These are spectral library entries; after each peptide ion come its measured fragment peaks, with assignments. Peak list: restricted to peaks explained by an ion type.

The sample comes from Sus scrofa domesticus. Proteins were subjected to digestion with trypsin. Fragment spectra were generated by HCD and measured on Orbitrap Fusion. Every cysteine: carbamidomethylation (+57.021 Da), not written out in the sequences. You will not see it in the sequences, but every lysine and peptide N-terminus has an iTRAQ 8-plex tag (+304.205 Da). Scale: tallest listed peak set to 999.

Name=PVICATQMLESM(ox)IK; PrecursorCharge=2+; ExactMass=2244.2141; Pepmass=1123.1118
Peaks
305.2079  517 [tag ion]
451.3133  999 [y1]
473.3359  250 [a2]
501.3288  529 [b2]
564.3997  238 [y2]
614.4109  288 [b3]
734.4656  136 [y4-CH4SO]
774.4413  151 [b4]
845.4883  167 [b5]
1205.6257  135 [b8]
Confidence: 90%
Not ruled out: PVICATQM(ox)LESMIK (5%)